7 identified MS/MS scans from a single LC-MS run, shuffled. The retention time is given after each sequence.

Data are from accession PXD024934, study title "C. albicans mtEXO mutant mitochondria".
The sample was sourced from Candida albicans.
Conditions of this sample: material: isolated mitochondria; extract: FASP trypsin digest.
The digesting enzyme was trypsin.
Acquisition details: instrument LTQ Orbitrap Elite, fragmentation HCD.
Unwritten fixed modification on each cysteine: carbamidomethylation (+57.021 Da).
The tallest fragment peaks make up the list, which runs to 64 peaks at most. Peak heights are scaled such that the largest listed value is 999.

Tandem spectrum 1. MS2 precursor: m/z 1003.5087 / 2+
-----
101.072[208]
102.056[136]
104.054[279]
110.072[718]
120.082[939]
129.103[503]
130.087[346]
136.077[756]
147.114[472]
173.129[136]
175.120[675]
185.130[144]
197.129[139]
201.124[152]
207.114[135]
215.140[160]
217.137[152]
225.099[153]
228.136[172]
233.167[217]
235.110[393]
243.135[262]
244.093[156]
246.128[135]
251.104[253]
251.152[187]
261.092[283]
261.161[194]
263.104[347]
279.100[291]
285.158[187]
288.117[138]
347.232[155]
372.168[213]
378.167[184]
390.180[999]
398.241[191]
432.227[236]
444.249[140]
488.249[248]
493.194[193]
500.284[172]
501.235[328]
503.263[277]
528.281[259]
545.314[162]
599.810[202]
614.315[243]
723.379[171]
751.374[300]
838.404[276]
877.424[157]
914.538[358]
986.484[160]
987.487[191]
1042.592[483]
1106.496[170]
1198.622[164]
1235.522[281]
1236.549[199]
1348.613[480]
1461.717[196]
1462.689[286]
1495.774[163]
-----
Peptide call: FIGNLIIENDQFNPTDR
Match probability: 99%
Peak assignments:
-----
101.072[208] (immonium Q)
102.056[136] (immonium E)
104.054[279] (unassigned)
110.072[718] (unassigned)
120.082[939] (immonium F)
129.103[503] (unassigned)
130.087[346] (unassigned)
136.077[756] (unassigned)
147.114[472] (unassigned)
173.129[136] (unassigned)
175.120[675] (y(1))
185.130[144] (unassigned)
197.129[139] (unassigned)
201.124[152] (unassigned)
207.114[135] (unassigned)
215.140[160] (unassigned)
217.137[152] (unassigned)
225.099[153] (unassigned)
228.136[172] (unassigned)
233.167[217] (a(2))
235.110[393] (unassigned)
243.135[262] (unassigned)
244.093[156] (unassigned)
246.128[135] (unassigned)
251.104[253] (unassigned)
251.152[187] (unassigned)
261.092[283] (unassigned)
261.161[194] (b(2))
263.104[347] (unassigned)
279.100[291] (unassigned)
285.158[187] (IGN internal)
288.117[138] (unassigned)
347.232[155] (unassigned)
372.168[213] (unassigned)
378.167[184] (unassigned)
390.180[999] (QFN internal)
398.241[191] (IGNL internal)
432.227[236] (b(4))
444.249[140] (unassigned)
488.249[248] (y(4))
493.194[193] (unassigned)
500.284[172] (unassigned)
501.235[328] (unassigned)
503.263[277] (unassigned)
528.281[259] (b(5)-NH3)
545.314[162] (b(5))
599.810[202] (unassigned)
614.315[243] (unassigned)
723.379[171] (unassigned)
751.374[300] (unassigned)
838.404[276] (unassigned)
877.424[157] (y(7))
914.538[358] (unassigned)
986.484[160] (unassigned)
987.487[191] (unassigned)
1042.592[483] (unassigned)
1106.496[170] (y(9))
1198.622[164] (unassigned)
1235.522[281] (y(10))
1236.549[199] (unassigned)
1348.613[480] (y(11))
1461.717[196] (y(12))
1462.689[286] (unassigned)
1495.774[163] (unassigned)
-----
Eluted at 123.1 min

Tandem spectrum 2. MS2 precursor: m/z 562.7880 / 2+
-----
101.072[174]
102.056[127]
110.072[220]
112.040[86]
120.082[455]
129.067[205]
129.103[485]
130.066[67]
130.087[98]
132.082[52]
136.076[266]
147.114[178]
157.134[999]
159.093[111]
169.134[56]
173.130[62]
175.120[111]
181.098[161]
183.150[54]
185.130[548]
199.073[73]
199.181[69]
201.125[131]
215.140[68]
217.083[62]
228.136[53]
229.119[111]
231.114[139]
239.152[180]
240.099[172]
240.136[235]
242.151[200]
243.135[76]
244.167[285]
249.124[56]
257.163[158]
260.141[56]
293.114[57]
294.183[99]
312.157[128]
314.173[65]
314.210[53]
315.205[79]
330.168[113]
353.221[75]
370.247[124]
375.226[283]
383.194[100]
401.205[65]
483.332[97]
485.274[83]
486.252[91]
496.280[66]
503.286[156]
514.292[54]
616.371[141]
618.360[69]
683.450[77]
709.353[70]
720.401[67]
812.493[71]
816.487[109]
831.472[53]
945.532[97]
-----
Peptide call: (ac)-SQFYELAPK
Match probability: 99%
Peak assignments:
-----
101.072[174] (immonium Q)
102.056[127] (a(1))
110.072[220] (unassigned)
112.040[86] (unassigned)
120.082[455] (immonium F)
129.067[205] (unassigned)
129.103[485] (y(1)-H2O)
130.066[67] (unassigned)
130.087[98] (y(1)-NH3)
132.082[52] (unassigned)
136.076[266] (immonium Y)
147.114[178] (y(1))
157.134[999] (unassigned)
159.093[111] (unassigned)
169.134[56] (unassigned)
173.130[62] (unassigned)
175.120[111] (unassigned)
181.098[161] (unassigned)
183.150[54] (unassigned)
185.130[548] (unassigned)
199.073[73] (unassigned)
199.181[69] (unassigned)
201.125[131] (unassigned)
215.140[68] (unassigned)
217.083[62] (unassigned)
228.136[53] (unassigned)
229.119[111] (unassigned)
231.114[139] (unassigned)
239.152[180] (unassigned)
240.099[172] (b(2)-H2O)
240.136[235] (unassigned)
242.151[200] (unassigned)
243.135[76] (unassigned)
244.167[285] (y(2))
249.124[56] (unassigned)
257.163[158] (unassigned)
260.141[56] (unassigned)
293.114[57] (unassigned)
294.183[99] (unassigned)
312.157[128] (unassigned)
314.173[65] (unassigned)
314.210[53] (unassigned)
315.205[79] (y(3))
330.168[113] (unassigned)
353.221[75] (unassigned)
370.247[124] (unassigned)
375.226[283] (unassigned)
383.194[100] (unassigned)
401.205[65] (unassigned)
483.332[97] (unassigned)
485.274[83] (unassigned)
486.252[91] (unassigned)
496.280[66] (unassigned)
503.286[156] (unassigned)
514.292[54] (unassigned)
616.371[141] (unassigned)
618.360[69] (unassigned)
683.450[77] (unassigned)
709.353[70] (unassigned)
720.401[67] (y(6))
812.493[71] (unassigned)
816.487[109] (unassigned)
831.472[53] (unassigned)
945.532[97] (unassigned)
-----
Eluted at 104.3 min

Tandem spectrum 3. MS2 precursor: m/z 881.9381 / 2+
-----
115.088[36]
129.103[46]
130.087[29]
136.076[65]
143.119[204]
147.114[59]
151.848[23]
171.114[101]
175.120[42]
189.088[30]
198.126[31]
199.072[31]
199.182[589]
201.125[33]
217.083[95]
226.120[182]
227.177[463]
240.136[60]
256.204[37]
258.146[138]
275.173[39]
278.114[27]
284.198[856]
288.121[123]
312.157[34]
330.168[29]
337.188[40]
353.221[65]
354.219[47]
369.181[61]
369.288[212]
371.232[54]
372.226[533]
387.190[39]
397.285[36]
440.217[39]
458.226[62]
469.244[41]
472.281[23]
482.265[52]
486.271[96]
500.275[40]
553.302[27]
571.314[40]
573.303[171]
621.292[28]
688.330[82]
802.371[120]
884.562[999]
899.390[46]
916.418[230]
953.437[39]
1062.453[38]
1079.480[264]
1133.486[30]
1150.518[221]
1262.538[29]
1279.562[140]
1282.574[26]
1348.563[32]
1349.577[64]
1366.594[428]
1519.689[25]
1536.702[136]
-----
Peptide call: ILGISEAYNNDSNPQK
Match probability: 99%
Peak assignments:
-----
115.088[36] (unassigned)
129.103[46] (y(1)-H2O)
130.087[29] (y(1)-NH3)
136.076[65] (immonium Y)
143.119[204] (LG-CO internal)
147.114[59] (y(1))
151.848[23] (unassigned)
171.114[101] (LG internal)
175.120[42] (unassigned)
189.088[30] (SE-CO internal)
198.126[31] (PQ-CO internal)
199.072[31] (SE-H2O internal)
199.182[589] (a(2))
201.125[33] (IS internal)
217.083[95] (SE internal)
226.120[182] (PQ internal)
227.177[463] (b(2))
240.136[60] (unassigned)
256.204[37] (a(3))
258.146[138] (y(2)-NH3)
275.173[39] (y(2))
278.114[27] (YN internal)
284.198[856] (b(3))
288.121[123] (SEA internal)
312.157[34] (ISE-H2O internal)
330.168[29] (ISE internal)
337.188[40] (unassigned)
353.221[65] (unassigned)
354.219[47] (y(3)-H2O)
369.181[61] (unassigned)
369.288[212] (a(4))
371.232[54] (LGIS internal)
372.226[533] (y(3))
387.190[39] (GISE internal)
397.285[36] (b(4))
440.217[39] (unassigned)
458.226[62] (unassigned)
469.244[41] (y(4)-NH3)
472.281[23] (unassigned)
482.265[52] (unassigned)
486.271[96] (y(4))
500.275[40] (unassigned)
553.302[27] (unassigned)
571.314[40] (unassigned)
573.303[171] (y(5))
621.292[28] (unassigned)
688.330[82] (y(6))
802.371[120] (y(7))
884.562[999] (unassigned)
899.390[46] (y(8)-NH3)
916.418[230] (y(8))
953.437[39] (unassigned)
1062.453[38] (y(9)-NH3)
1079.480[264] (y(9))
1133.486[30] (y(10)-NH3)
1150.518[221] (y(10))
1262.538[29] (y(11)-NH3)
1279.562[140] (y(11))
1282.574[26] (unassigned)
1348.563[32] (unassigned)
1349.577[64] (y(12)-NH3)
1366.594[428] (y(12))
1519.689[25] (unassigned)
1536.702[136] (y(14))
-----
Eluted at 71.9 min

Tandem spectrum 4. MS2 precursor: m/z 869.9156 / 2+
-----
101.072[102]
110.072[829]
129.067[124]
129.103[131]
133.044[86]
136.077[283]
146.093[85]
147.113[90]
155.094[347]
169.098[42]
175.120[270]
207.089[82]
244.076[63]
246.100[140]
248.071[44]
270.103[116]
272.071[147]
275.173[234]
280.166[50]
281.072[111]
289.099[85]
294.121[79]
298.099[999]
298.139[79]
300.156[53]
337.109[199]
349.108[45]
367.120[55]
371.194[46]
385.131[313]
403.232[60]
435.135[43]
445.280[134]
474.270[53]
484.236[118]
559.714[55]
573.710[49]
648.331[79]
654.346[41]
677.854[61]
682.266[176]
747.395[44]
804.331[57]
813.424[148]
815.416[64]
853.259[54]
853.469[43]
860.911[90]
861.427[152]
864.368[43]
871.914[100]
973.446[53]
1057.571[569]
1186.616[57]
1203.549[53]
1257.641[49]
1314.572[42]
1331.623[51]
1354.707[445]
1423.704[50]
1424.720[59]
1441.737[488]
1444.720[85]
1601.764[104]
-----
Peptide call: HCSPAEPVNVTASVDR
Match probability: 99%
Peak assignments:
-----
101.072[102] (unassigned)
110.072[829] (immonium H)
129.067[124] (unassigned)
129.103[131] (unassigned)
133.044[86] (immonium C(cam))
136.077[283] (unassigned)
146.093[85] (unassigned)
147.113[90] (unassigned)
155.094[347] (unassigned)
169.098[42] (PA internal)
175.120[270] (y(1))
207.089[82] (unassigned)
244.076[63] (unassigned)
246.100[140] (unassigned)
248.071[44] (CS internal)
270.103[116] (a(2))
272.071[147] (unassigned)
275.173[234] (unassigned)
280.166[50] (unassigned)
281.072[111] (unassigned)
289.099[85] (unassigned)
294.121[79] (unassigned)
298.099[999] (b(2))
298.139[79] (PAE internal)
300.156[53] (unassigned)
337.109[199] (unassigned)
349.108[45] (unassigned)
367.120[55] (b(3)-H2O)
371.194[46] (unassigned)
385.131[313] (b(3))
403.232[60] (unassigned)
435.135[43] (unassigned)
445.280[134] (unassigned)
474.270[53] (unassigned)
484.236[118] (unassigned)
559.714[55] (unassigned)
573.710[49] (unassigned)
648.331[79] (y(6))
654.346[41] (unassigned)
677.854[61] (y(13)++)
682.266[176] (b(6))
747.395[44] (y(7))
804.331[57] (unassigned)
813.424[148] (unassigned)
815.416[64] (unassigned)
853.259[54] (unassigned)
853.469[43] (unassigned)
860.911[90] (prec-H2O++)
861.427[152] (unassigned)
864.368[43] (unassigned)
871.914[100] (unassigned)
973.446[53] (unassigned)
1057.571[569] (y(10))
1186.616[57] (y(11))
1203.549[53] (unassigned)
1257.641[49] (y(12))
1314.572[42] (unassigned)
1331.623[51] (unassigned)
1354.707[445] (y(13))
1423.704[50] (unassigned)
1424.720[59] (y(14)-NH3)
1441.737[488] (y(14))
1444.720[85] (unassigned)
1601.764[104] (y(15))
-----
Likely interfering peptide: QCYSCGDVGHIQTECPNQAQGAK, 3+, precursor 870.04. Ions: y(1) 147.113, y(3) 275.173, b(2) 289.099, y(4) 403.232, y(5) 474.270, y(8) 813.424, y(11) 1203.549
Eluted at 47.3 min

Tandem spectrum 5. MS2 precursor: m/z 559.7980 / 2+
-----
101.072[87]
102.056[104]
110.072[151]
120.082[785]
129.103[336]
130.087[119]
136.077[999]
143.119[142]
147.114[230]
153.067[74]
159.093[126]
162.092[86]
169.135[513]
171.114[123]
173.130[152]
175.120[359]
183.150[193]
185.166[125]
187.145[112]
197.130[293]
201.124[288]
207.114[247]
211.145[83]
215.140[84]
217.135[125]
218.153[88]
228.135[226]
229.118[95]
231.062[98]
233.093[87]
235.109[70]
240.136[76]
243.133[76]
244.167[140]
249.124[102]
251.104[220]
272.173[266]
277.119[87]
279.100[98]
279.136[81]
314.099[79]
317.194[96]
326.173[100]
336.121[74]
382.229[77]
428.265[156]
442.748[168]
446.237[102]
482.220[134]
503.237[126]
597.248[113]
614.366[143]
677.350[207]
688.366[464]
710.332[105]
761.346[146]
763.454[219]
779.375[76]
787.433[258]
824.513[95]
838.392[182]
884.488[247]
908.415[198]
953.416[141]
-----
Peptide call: FSPVELEAAR
Match probability: 99%
Peak assignments:
-----
101.072[87] (unassigned)
102.056[104] (immonium E)
110.072[151] (unassigned)
120.082[785] (immonium F)
129.103[336] (unassigned)
130.087[119] (unassigned)
136.077[999] (unassigned)
143.119[142] (unassigned)
147.114[230] (unassigned)
153.067[74] (unassigned)
159.093[126] (unassigned)
162.092[86] (unassigned)
169.135[513] (unassigned)
171.114[123] (unassigned)
173.130[152] (unassigned)
175.120[359] (y(1))
183.150[193] (unassigned)
185.166[125] (unassigned)
187.145[112] (unassigned)
197.130[293] (unassigned)
201.124[288] (unassigned)
207.114[247] (a(2))
211.145[83] (unassigned)
215.140[84] (unassigned)
217.135[125] (unassigned)
218.153[88] (unassigned)
228.135[226] (unassigned)
229.118[95] (unassigned)
231.062[98] (unassigned)
233.093[87] (unassigned)
235.109[70] (b(2))
240.136[76] (unassigned)
243.133[76] (unassigned)
244.167[140] (unassigned)
249.124[102] (unassigned)
251.104[220] (unassigned)
272.173[266] (unassigned)
277.119[87] (unassigned)
279.100[98] (unassigned)
279.136[81] (unassigned)
314.099[79] (unassigned)
317.194[96] (y(3))
326.173[100] (PVE internal)
336.121[74] (unassigned)
382.229[77] (unassigned)
428.265[156] (unassigned)
442.748[168] (y(8)++)
446.237[102] (y(4))
482.220[134] (unassigned)
503.237[126] (unassigned)
597.248[113] (unassigned)
614.366[143] (unassigned)
677.350[207] (unassigned)
688.366[464] (y(6))
710.332[105] (unassigned)
761.346[146] (unassigned)
763.454[219] (unassigned)
779.375[76] (unassigned)
787.433[258] (y(7))
824.513[95] (unassigned)
838.392[182] (unassigned)
884.488[247] (y(8))
908.415[198] (unassigned)
953.416[141] (unassigned)
-----
Likely interfering peptide: YDGALDCFR, 2+, precursor 558.75. Ions: b(2) 279.100, b(3) 336.121, y(3) 482.220, y(4) 597.248, y(5) 710.332, y(7) 838.392, y(8) 953.416
Eluted at 71.6 min

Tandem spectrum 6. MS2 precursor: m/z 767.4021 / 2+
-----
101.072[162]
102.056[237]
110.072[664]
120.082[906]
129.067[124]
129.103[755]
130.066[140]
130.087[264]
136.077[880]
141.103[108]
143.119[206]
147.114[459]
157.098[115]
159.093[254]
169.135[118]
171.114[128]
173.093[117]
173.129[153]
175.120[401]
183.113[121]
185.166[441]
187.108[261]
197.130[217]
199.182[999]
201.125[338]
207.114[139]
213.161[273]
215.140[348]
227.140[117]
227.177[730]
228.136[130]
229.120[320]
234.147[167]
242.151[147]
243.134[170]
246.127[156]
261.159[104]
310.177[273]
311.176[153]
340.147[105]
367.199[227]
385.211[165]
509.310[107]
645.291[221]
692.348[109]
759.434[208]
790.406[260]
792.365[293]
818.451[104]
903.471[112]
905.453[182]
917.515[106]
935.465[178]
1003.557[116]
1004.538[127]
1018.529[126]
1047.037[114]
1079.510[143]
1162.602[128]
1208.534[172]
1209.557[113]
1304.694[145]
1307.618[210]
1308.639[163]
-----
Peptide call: ILVESSLFGYDYK
Match probability: 99%
Peak assignments:
-----
101.072[162] (unassigned)
102.056[237] (immonium E)
110.072[664] (unassigned)
120.082[906] (immonium F)
129.067[124] (unassigned)
129.103[755] (y(1)-H2O)
130.066[140] (unassigned)
130.087[264] (y(1)-NH3)
136.077[880] (immonium Y)
141.103[108] (unassigned)
143.119[206] (unassigned)
147.114[459] (y(1))
157.098[115] (unassigned)
159.093[254] (unassigned)
169.135[118] (unassigned)
171.114[128] (unassigned)
173.093[117] (unassigned)
173.129[153] (unassigned)
175.120[401] (unassigned)
183.113[121] (unassigned)
185.166[441] (unassigned)
187.108[261] (unassigned)
197.130[217] (unassigned)
199.182[999] (a(2))
201.125[338] (unassigned)
207.114[139] (unassigned)
213.161[273] (unassigned)
215.140[348] (unassigned)
227.140[117] (unassigned)
227.177[730] (b(2))
228.136[130] (unassigned)
229.120[320] (unassigned)
234.147[167] (unassigned)
242.151[147] (unassigned)
243.134[170] (unassigned)
246.127[156] (unassigned)
261.159[104] (unassigned)
310.177[273] (y(2))
311.176[153] (unassigned)
340.147[105] (unassigned)
367.199[227] (unassigned)
385.211[165] (unassigned)
509.310[107] (unassigned)
645.291[221] (y(5))
692.348[109] (unassigned)
759.434[208] (unassigned)
790.406[260] (unassigned)
792.365[293] (y(6))
818.451[104] (unassigned)
903.471[112] (unassigned)
905.453[182] (y(7))
917.515[106] (unassigned)
935.465[178] (unassigned)
1003.557[116] (unassigned)
1004.538[127] (unassigned)
1018.529[126] (unassigned)
1047.037[114] (unassigned)
1079.510[143] (y(9))
1162.602[128] (unassigned)
1208.534[172] (unassigned)
1209.557[113] (unassigned)
1304.694[145] (unassigned)
1307.618[210] (y(11))
1308.639[163] (unassigned)
-----
Eluted at 117.0 min

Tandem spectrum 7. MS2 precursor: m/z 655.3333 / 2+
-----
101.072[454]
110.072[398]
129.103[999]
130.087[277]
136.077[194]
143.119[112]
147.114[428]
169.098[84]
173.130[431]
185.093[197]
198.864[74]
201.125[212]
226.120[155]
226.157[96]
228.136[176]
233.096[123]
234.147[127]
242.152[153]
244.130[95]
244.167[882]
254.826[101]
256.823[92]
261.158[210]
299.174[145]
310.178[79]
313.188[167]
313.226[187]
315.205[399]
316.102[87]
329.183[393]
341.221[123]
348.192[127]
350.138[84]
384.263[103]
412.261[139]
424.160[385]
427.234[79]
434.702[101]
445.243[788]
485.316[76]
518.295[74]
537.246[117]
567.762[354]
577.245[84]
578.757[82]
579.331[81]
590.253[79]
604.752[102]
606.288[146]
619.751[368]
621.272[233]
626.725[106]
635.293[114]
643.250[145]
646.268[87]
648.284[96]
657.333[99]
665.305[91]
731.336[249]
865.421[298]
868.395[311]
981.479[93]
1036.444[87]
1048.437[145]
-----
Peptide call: SLQIHGNDPSNK
Match probability: 99%
Peak assignments:
-----
101.072[454] (immonium Q)
110.072[398] (immonium H)
129.103[999] (y(1)-H2O)
130.087[277] (y(1)-NH3)
136.077[194] (unassigned)
143.119[112] (unassigned)
147.114[428] (y(1))
169.098[84] (unassigned)
173.130[431] (a(2))
185.093[197] (unassigned)
198.864[74] (unassigned)
201.125[212] (b(2))
226.120[155] (unassigned)
226.157[96] (unassigned)
228.136[176] (unassigned)
233.096[123] (unassigned)
234.147[127] (unassigned)
242.152[153] (unassigned)
244.130[95] (y(2)-NH3)
244.167[882] (unassigned)
254.826[101] (unassigned)
256.823[92] (unassigned)
261.158[210] (y(2))
299.174[145] (unassigned)
310.178[79] (unassigned)
313.188[167] (unassigned)
313.226[187] (unassigned)
315.205[399] (unassigned)
316.102[87] (unassigned)
329.183[393] (b(3))
341.221[123] (unassigned)
348.192[127] (y(3))
350.138[84] (unassigned)
384.263[103] (unassigned)
412.261[139] (unassigned)
424.160[385] (HGND internal)
427.234[79] (y(4)-H2O)
434.702[101] (y(8)++)
445.243[788] (y(4))
485.316[76] (unassigned)
518.295[74] (unassigned)
537.246[117] (unassigned)
567.762[354] (unassigned)
577.245[84] (unassigned)
578.757[82] (unassigned)
579.331[81] (b(5))
590.253[79] (unassigned)
604.752[102] (unassigned)
606.288[146] (unassigned)
619.751[368] (unassigned)
621.272[233] (unassigned)
626.725[106] (unassigned)
635.293[114] (unassigned)
643.250[145] (unassigned)
646.268[87] (unassigned)
648.284[96] (unassigned)
657.333[99] (unassigned)
665.305[91] (unassigned)
731.336[249] (y(7))
865.421[298] (b(8))
868.395[311] (y(8))
981.479[93] (y(9))
1036.444[87] (unassigned)
1048.437[145] (unassigned)
-----
Eluted at 27.6 min